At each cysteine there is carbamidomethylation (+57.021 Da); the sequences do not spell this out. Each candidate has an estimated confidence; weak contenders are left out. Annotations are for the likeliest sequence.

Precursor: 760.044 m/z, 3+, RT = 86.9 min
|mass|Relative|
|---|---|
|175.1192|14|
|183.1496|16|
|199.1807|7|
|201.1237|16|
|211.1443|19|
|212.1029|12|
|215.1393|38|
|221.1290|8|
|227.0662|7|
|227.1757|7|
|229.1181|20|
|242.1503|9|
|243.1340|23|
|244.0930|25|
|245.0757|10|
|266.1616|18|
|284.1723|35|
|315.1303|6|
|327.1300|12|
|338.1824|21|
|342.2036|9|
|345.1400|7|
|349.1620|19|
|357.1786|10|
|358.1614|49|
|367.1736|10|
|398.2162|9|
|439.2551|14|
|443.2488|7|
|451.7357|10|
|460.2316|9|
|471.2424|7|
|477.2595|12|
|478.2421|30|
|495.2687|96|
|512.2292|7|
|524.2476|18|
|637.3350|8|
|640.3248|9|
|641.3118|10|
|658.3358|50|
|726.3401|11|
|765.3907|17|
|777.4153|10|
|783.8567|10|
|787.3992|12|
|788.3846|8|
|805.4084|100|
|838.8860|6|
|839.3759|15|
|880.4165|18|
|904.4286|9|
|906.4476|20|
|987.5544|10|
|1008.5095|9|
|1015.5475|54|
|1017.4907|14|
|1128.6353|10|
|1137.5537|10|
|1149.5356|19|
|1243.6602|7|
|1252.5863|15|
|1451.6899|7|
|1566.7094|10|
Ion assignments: 175.1192 [y1], 215.1393 [a2], 243.1340 [b2], 315.1303 [int QDA], 338.1824 [y2], 342.2036 [int DLL], 357.1786 [int LQD], 358.1614 [b3], 443.2488 [a4], 471.2424 [b4], 524.2476 [y4], 637.3350 [y5], 726.3401 [y12++], 765.3907 [y6], 783.8567 [y13++], 838.8860 [y14-H2O++], 839.3759 [y14-NH3++], 880.4165 [y7], 904.4286 [y15++], 906.4476 [b16++], 1008.5095 [y8], 1137.5537 [y9], 1252.5863 [y10], 1451.6899 [y12], 1566.7094 [y13]
Rank 1: LEDLLQDAQDEKDQLGEYR
P(correct): 0.99
Elemental formula: C96H152N26O38; Matched intensity: 33%; Cleavages seen: 15 of 18; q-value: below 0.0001; Protein match: Plectin (PYGM, A0ABI7VTX6); Position in protein: 1146-1164; Organism: Felis catus; Observed mass: 2277.110 Da; Order not shown by the fragments: L1-E2, L5-Q6, A8-Q9

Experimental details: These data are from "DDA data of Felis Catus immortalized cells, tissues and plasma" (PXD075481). Taxonomy: Felis catus. Digested with trypsin. Tandem mass spectra were obtained on Q Exactive HF by means of HCD fragmentation.